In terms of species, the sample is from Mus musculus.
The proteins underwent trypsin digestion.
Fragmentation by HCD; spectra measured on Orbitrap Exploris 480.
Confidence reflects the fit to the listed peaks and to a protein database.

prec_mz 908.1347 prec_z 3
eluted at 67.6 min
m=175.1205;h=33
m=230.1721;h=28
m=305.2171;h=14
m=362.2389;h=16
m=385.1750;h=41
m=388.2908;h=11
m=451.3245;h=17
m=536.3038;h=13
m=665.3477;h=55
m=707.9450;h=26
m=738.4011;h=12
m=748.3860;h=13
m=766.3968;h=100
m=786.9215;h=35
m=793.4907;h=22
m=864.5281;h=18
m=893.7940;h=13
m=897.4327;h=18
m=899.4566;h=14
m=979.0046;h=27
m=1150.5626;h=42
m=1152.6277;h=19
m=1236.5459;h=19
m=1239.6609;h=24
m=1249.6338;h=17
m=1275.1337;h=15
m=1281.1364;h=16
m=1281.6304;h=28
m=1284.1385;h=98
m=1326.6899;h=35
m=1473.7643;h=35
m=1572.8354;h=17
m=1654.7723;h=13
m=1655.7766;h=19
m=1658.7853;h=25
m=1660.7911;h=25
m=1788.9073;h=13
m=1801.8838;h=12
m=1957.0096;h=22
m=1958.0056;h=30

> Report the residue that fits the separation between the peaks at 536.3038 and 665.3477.
Peak-to-peak difference 129.0439; matches glutamate (E), residue mass 129.0426.

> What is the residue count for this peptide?
It has 20 residues.

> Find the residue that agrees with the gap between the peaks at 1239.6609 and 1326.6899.
The residue matching the gap of 87.0290 is serine (S), residue mass 87.0320.

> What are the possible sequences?
(+304.21)-GSSETPATDVFSSTEEGEK(+304.21)R - confident, 99%

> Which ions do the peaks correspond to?
175.1205  y1
305.2171  cleaved tag
362.2389  b1
385.1750  int PATD
536.3038  b3
665.3477  b4
738.4011  a5
748.3860  b5-H2O
766.3968  b5
786.9215  y11(2+)
793.4907  y4
979.0046  y15(2+)
1150.5626  b9
1152.6277  y7
1239.6609  y8
1249.6338  b10
1326.6899  y9
1473.7643  y10
1572.8354  y11
1788.9073  y13
1957.0096  y15
1958.0056  y15 13C

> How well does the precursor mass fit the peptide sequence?
A theoretical m/z of 908.1270 puts the error at +8.5 ppm.

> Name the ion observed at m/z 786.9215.
mz=786.9215; ion=y11(2+); description=the last 11 residues (VFSSTEEGEKR), charge 2+